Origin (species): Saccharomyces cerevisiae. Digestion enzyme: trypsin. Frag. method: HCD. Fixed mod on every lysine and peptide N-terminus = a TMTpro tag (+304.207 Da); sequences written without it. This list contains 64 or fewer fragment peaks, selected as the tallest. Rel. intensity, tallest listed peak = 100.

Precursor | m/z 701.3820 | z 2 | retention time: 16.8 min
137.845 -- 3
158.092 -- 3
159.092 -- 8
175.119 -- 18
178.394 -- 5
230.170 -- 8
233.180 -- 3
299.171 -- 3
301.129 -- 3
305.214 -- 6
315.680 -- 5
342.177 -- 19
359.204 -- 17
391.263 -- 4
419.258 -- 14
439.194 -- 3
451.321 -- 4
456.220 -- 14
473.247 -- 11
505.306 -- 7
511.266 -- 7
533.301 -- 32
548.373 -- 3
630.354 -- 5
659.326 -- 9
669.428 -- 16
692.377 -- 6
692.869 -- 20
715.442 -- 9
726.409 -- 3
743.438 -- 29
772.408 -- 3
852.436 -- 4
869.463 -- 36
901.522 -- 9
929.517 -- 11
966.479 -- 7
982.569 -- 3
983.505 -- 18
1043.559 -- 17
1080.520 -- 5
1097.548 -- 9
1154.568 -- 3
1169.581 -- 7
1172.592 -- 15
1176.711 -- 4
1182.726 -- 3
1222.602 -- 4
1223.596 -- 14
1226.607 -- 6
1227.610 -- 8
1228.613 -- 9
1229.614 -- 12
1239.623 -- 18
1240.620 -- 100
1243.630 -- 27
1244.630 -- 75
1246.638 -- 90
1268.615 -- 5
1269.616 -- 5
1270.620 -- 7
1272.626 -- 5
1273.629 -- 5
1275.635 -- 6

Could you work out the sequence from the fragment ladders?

With a charge of 2+, the precursor at m/z 701.3820 amounts to 1400.749 Da as a neutral molecule.

y series (read from the C-terminus; start 19.018, water plus a proton):
y1 175.119: +156.101 = R
y3 359.204: +184.085 = perhaps P + S (order unknown)
y4 473.247: +114.043 = N
y5 659.326: +186.079 = W
y6 772.408: +113.082 = L/I
y7 869.463: +97.055 = P
y8 983.505: +114.042 = N
Gap between the last y ion and the whole peptide (MH+): 418.25 = N with the terminal +304.21

The b ladder begins at 1.007 (a proton) and is read from the N-terminus:
b1 419.258: +418.251 = N with the terminal +304.21
b2 533.301: +114.043 = N
b3 630.354: +97.053 = P
b4 743.438: +113.084 = L/I
b5 929.517: +186.079 = W
b6 1043.559: +114.042 = N
Beyond the last b ion, up to the whole peptide (MH+, less water): 340.19 = an unread stretch

What the steps support is NNPLWN[184.085]R; they leave the rest open. Any L could be I.

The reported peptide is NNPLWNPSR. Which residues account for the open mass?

Gap 184.085 -> PS (184.085)
Total: 1400.749 Da calculated, 1400.749 Da from the precursor.

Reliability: almost certain, 99%
Fragment matches: 158.092 (y1-NH3+), 159.092 (imm W), 175.119 (y1+), 305.214 (tag ion), 342.177 (y3-NH3+), 359.204 (y3+), 391.263 (a1+), 419.258 (b1+), 456.220 (y4-NH3+), 473.247 (y4+), 505.306 (a2+), 511.266 (NPLW internal), 533.301 (b2+), 630.354 (b3+), 659.326 (y5+), 692.377 (precursor-H2O++), 692.869 (precursor-NH3++), 715.442 (a4+), 726.409 (b4-NH3+), 743.438 (b4+), 772.408 (y6+), 852.436 (y7-NH3+), 869.463 (y7+), 901.522 (a5+), 929.517 (b5+), 966.479 (y8-NH3+), 983.505 (y8+), 1043.559 (b6+)